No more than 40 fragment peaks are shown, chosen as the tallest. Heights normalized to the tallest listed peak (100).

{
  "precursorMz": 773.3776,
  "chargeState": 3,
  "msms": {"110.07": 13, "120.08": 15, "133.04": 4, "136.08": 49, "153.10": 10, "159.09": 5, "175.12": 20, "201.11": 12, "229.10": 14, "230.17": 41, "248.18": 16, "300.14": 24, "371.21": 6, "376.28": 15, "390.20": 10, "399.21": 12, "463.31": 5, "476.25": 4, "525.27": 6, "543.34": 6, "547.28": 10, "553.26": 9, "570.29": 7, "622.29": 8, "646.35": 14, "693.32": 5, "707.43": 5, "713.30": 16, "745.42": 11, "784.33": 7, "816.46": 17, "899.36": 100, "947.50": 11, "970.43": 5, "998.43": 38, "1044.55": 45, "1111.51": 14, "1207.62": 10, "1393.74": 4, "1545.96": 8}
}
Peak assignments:
  175.12 y1 +R
  476.25 y4 +TAE
  547.28 y5 +A
  646.35 y6 +V
  745.42 y7 +V
  816.46 y8 +A
  947.50 y9 +M
  1044.55 y10 +P
  1207.62 y11 +Y
  390.20 b1 +(tmt)-C(cam)
  553.26 b2 +Y
  713.30 b3 +C(cam)
  784.33 b4 +A
  899.36 b5 +D
  998.43 b6 +V
  1111.51 b7 +I
  525.27 a2
  970.43 a6
  201.11 internal-PM-CO
  229.10 internal-PM
  300.14 internal-PMA
  399.21 internal-PMAV
  133.04 immonium C(cam)
  136.08 immonium Y
  230.17 intact tag
Proposed peptide: (tmt)-C(cam)YC(cam)ADVIYPMAVVATAER
Est. probability: 99%
Other contenders: none in contention
Modified residues: a TMT 6/10/11-plex tag on the N-terminus, carbamidomethylation on C1 and carbamidomethylation on C3 | Chemical formula: C98[13C]4H161N24[15N]O30S3 | Theoretical neutral mass: 2317.1108 Da | Precursor error: +0.1 ppm | Matched intensity: 80% | Cleavages seen: 15 of 17 | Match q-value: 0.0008 | Protein's organism: Homo sapiens | Precursor neutral mass: 2317.111 Da | Stretches of unproven order: T15-E17

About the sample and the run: The material is from Homo sapiens. Experimental condition: strain: iPSC line with NKX2-1 GFP and SFTPC tdTomato reporters; material: iPSC-derived alveolar epithelial type 2 cells; genotype: doxycycline-inducible KRAS G12D in AAVS1; extract: whole proteome; tmt mix: doxycycline vs vehicle. Enzyme used for proteolysis: trypsin. Which instrument? Q Exactive HF-X. Processing: isotope clusters collapsed and converted to charge 1; other peaks left as measured.